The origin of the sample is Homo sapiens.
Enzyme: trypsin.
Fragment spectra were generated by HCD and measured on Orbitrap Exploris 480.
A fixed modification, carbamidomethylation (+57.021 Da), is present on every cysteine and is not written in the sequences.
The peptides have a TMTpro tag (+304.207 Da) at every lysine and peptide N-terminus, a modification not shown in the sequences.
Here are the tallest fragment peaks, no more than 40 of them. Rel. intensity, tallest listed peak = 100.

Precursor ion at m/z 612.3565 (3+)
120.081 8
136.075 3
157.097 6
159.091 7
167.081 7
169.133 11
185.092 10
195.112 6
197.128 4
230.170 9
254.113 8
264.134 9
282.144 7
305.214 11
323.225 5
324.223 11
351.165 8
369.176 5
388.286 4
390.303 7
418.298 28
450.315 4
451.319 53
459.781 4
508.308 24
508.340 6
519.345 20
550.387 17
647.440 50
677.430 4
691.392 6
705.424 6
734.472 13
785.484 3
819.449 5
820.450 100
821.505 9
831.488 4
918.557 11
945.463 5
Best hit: ITWDPPSSPVK [99%]
Formula: C73[13C]14H137N15[15N]4O23; Mass error: -0.5 ppm; Backbone bonds with an ion: 10 of 10; Protein: Collagen alpha-1(XIV) chain (COL14A1, Q05707); Organism: Homo sapiens; Observed mass: 1834.048 Da
Assignments: b4 820.450, y1 451.319, y3 647.440, b1 418.298, y7(2+) 508.308, b2 519.345, y2 550.387, y4 734.472, y3(2+) 324.223, y6 918.557, int(PV-28) 169.133, tag ion 305.214, int(PS) 185.092, y5 821.505, int(PPS-18) 264.134, a1 390.303, immonium W 159.091, int(PPS) 282.144, int(PS-18) 167.081, int(PS-28) 157.097, int(PP) 195.112, b3 705.424, int(PPSS) 369.176, a3 677.430, y6(2+) 459.781, int(PV) 197.128